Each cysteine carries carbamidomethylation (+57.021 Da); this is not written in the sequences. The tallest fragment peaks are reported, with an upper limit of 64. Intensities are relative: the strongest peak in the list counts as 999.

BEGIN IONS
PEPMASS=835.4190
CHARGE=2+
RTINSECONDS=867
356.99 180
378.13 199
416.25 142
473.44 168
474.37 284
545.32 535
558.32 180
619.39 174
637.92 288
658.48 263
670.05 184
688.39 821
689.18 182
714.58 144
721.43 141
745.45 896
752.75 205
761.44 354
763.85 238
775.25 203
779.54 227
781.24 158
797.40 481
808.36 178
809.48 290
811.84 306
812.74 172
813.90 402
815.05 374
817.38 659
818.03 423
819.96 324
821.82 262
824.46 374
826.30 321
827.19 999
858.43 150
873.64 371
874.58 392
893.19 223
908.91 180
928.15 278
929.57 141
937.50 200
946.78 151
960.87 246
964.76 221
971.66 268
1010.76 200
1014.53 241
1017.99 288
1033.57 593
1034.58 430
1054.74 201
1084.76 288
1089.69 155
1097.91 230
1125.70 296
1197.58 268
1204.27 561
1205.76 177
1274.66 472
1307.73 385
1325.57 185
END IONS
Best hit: FFTAGLCQSIAEGLR
Match confidence: 99%
Also possible: none in contention
Precursor mass error: -3.5 ppm
Matched intensity: 34%
Backbone bonds with an ion: 9 of 14
Observed mass: 1668.823 Da
Stretches of unproven order: A4-L6, G13-R15
Fragment annotation: 378.13: b3-18, 474.37: y4, 545.32: y5, 619.39: b6-18, 637.92: y12^2+, 658.48: y6, 688.39: y13^2+, 745.45: y7, 797.40: b7, 826.30: p-18^2+, 873.64: y8, 1033.57: y9, 1034.58: y9 isotope, 1125.70: b10, 1274.66: y12, 1325.57: b12

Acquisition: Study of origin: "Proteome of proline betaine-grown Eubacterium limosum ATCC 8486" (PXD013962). Sample species: Eubacterium limosum. Experimental condition: strain: ATCC 8486; material: cells; medium: defined medium with 50 mM proline betaine; treatment: growth substrate proline betaine. The proteins underwent trypsin digestion. Recorded on Orbitrap Fusion. Fragment masses are of low resolution, good to about 0.5 m/z.